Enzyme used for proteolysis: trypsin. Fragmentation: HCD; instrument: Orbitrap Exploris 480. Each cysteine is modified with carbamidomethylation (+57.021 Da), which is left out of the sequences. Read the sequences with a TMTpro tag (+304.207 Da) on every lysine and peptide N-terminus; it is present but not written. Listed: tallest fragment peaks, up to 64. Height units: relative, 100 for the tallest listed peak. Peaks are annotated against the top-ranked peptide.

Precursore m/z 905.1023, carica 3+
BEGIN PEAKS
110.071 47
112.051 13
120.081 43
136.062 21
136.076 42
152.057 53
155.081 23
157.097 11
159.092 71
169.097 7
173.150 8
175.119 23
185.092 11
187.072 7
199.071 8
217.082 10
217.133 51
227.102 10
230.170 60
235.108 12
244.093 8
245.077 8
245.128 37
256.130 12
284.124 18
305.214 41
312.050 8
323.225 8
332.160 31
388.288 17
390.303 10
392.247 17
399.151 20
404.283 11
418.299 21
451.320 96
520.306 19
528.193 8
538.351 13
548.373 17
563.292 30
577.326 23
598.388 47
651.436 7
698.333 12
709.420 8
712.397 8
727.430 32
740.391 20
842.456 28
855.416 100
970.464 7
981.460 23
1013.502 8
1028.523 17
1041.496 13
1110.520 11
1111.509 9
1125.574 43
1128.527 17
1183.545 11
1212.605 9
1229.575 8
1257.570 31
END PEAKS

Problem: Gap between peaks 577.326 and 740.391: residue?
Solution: Subtraction gives 163.065, which matches the residue mass of tyrosine (Y) (163.063).

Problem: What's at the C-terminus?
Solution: Lysine, K.

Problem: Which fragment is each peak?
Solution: 120.081 -> immonium F | 136.076 -> immonium Y | 155.081 -> PG internal | 157.097 -> SP-CO internal | 159.092 -> immonium W | 185.092 -> SP internal | 187.072 -> GE internal | 199.071 -> SE-H2O internal | 217.082 -> SE internal | 217.133 -> PF-CO internal | 227.102 -> EP internal | 235.108 -> FS internal | 245.077 -> ED internal | 245.128 -> PF internal | 284.124 -> PGE internal | 305.214 -> cleaved tag | 332.160 -> PFS internal | 392.247 -> b1 | 399.151 -> PGED internal | 451.320 -> y1 | 520.306 -> b2 | 528.193 -> PGEDE internal | 563.292 -> y7++ | 577.326 -> b3 | 598.388 -> y2 | 709.420 -> y3-H2O | 712.397 -> a4 | 727.430 -> y3 | 740.391 -> b4 | 842.456 -> y4 | 855.416 -> b5 | 1013.502 -> a6 | 1028.523 -> y6 | 1041.496 -> b6 | 1110.520 -> b7-H2O | 1111.509 -> b7-NH3 | 1125.574 -> y7 | 1128.527 -> b7 | 1212.605 -> y8 | 1229.575 -> a8 | 1257.570 -> b8

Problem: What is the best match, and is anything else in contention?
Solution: SQGYDWSEPFSPGEDEFK
Confidence in the match: 99%

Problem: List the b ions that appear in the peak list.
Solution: b1, b2, b3, b4, b5, b6, b7 and b8.

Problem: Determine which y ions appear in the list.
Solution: y1, y2, y3, y4, y6, y7 and y8.

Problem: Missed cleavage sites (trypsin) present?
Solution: Missed cleavages: none.

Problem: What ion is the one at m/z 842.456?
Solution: The peak at m/z 842.456 belongs to y4, i.e. the last 4 residues (DEFK), charge 1+.